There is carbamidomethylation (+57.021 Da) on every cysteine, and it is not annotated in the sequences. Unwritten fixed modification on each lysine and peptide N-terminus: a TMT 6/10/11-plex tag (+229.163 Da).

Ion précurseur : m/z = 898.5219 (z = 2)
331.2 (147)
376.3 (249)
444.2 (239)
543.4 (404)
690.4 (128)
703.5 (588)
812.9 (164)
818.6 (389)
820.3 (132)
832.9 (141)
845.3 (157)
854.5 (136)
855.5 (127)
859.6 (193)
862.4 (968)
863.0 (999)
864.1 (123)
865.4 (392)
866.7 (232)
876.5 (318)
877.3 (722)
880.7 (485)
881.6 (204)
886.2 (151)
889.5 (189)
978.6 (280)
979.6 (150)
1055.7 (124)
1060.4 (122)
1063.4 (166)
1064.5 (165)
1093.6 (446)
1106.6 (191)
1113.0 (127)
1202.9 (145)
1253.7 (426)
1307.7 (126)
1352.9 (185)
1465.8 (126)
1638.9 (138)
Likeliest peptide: TLVFQCDLTLK
How sure: 0.99
Mods: only the fixed ones
Chemical formula: C76[13C]8H140N16[15N]2O22S
Precursor error: -1.5 ppm
Bonds covered: 9 of 10
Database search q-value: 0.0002
Protein: Rho GTPase-activating protein 29 (ARHGAP29, Q52LW3)
Residues: 416-426
Measured neutral mass: 1795.029 Da
Residues whose order the peaks leave open: L8-T9
What each peak is:
* 376.3 = y1
* 703.5 = y4
* 818.6 = y5
* 978.6 = y6
* 1106.6 = y7
* 1253.7 = y8
* 1352.9 = y9
* 1465.8 = y10
* 331.2 = b1
* 444.2 = b2
* 543.4 = b3
* 690.4 = b4
* 1093.6 = b7
* 1307.7 = b9
* 889.5 = prec-18^2
* 979.6 = y6 isotope

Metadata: Sampled organism(s): Homo sapiens. Sample conditions: fraction: 2. Proteolysis: trypsin. Spectra were recorded on Orbitrap Fusion Lumos using CID fragmentation. Expect fragment mass errors of up to 0.5 m/z.